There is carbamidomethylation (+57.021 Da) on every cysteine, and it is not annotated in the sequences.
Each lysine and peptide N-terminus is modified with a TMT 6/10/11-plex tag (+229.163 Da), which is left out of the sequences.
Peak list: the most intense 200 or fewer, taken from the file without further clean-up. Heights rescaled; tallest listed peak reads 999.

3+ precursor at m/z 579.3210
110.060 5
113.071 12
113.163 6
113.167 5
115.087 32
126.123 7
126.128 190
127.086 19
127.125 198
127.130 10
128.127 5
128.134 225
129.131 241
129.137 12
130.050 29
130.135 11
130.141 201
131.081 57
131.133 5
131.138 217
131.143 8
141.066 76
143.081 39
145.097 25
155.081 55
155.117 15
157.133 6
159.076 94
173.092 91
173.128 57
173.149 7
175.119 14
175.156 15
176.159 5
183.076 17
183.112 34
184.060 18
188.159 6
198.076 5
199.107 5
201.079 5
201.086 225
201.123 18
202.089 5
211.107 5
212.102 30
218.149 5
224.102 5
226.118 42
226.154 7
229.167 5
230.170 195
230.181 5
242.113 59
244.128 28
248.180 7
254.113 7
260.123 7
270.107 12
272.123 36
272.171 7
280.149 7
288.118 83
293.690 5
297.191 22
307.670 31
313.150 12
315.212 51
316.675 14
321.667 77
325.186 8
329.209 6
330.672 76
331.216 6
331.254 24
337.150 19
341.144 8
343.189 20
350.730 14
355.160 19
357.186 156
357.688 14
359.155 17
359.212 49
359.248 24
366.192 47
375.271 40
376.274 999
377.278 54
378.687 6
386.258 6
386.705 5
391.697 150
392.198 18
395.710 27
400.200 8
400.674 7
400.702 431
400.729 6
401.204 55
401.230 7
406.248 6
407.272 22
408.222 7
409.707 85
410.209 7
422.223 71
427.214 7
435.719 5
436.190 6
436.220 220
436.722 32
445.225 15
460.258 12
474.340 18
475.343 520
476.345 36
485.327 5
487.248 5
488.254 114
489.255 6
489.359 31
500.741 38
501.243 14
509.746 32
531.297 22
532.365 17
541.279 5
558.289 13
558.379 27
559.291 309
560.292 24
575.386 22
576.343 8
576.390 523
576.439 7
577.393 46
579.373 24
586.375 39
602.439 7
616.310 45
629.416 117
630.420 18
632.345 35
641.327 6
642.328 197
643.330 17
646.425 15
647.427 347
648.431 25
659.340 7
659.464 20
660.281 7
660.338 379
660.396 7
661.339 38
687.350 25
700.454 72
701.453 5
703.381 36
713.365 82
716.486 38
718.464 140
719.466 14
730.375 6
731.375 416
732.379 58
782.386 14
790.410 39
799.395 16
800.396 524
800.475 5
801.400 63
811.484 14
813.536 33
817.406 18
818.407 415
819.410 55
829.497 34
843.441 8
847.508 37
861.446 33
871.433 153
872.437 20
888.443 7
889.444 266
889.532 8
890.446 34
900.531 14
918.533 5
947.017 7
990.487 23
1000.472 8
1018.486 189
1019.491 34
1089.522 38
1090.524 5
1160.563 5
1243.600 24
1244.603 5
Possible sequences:
  EEATASAEAATVK: 99%
Molecular formula: C68[13C]8H128N16[15N]2O27
Calculated mass: 1734.9405 Da
Bonds covered: 12 of 12
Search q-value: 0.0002
Peak identities:
  115.087 int. AA-CO
  126.123 reporter ion
  126.128 reporter ion
  127.125 reporter ion
  127.130 reporter ion
  128.127 reporter ion
  128.134 reporter ion
  129.131 reporter ion
  129.137 reporter ion
  130.135 reporter ion
  130.141 reporter ion
  131.081 int. AS-CO
  131.133 reporter ion
  131.138 reporter ion
  131.143 reporter ion
  141.066 int. AS-H2O
  143.081 int. AA
  145.097 int. AT-CO
  155.081 int. AT-H2O
  159.076 int. AS
  173.092 int. AT
  173.128 int. TV-CO
  183.076 int. EA-H2O
  183.112 int. TV-H2O
  201.086 int. EA
  201.123 int. TV
  202.089 int. EA isotope
  226.118 int. ATA-H2O
  230.170 intact tag
  242.113 int. TAS-H2O
  244.128 int. ATA
  254.113 int. AEA-H2O
  260.123 int. TAS
  270.107 int. SAE-H2O
  272.123 int. AEA
  288.118 int. SAE
  315.212 y4-H2O²⁺
  331.216 a1
  350.730 y5-H2O²⁺
  359.155 int. ASAE
  359.212 b1
  359.248 y1-NH3
  376.274 y1
  377.278 y1 isotope
  460.258 a2
  475.343 y2
  476.345 y2 isotope
  488.254 b2
  489.255 b2 isotope
  531.297 a3
  541.279 b3-H2O
  558.379 y3-H2O
  559.291 b3
  560.292 b3 isotope
  576.390 y3
  577.393 y3 isotope
  629.416 y4-H2O
  630.420 y4-H2O isotope
  632.345 a4
  642.328 b4-H2O
  643.330 b4-H2O isotope
  647.427 y4
  648.431 y4 isotope
  660.338 b4
  661.339 b4 isotope
  700.454 y5-H2O
  701.453 y5-H2O isotope
  703.381 a5
  713.365 b5-H2O
  718.464 y5
  719.466 y5 isotope
  731.375 b5
  732.379 b5 isotope
  790.410 a6
  800.396 b6-H2O
  801.400 b6-H2O isotope
  818.407 b6
  819.410 b6 isotope
  829.497 y6-H2O
  847.508 y6
  861.446 a7
  871.433 b7-H2O
  872.437 b7-H2O isotope
  889.444 b7
  890.446 b7 isotope
  900.531 y7-H2O
  990.487 a8
  1000.472 b8-H2O
  1018.486 b8
  1019.491 b8 isotope
  1089.522 b9
  1090.524 b9 isotope
  1160.563 b10
  1243.600 b11-H2O
  1244.603 b11-H2O isotope

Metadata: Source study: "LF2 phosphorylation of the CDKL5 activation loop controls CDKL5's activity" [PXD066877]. The sample originates from Chlamydomonas reinhardtii. Recorded for this sample: method: TMT 6-plex, Q Exactive Plus. Digested with trypsin. Ion dissociation was performed by HCD.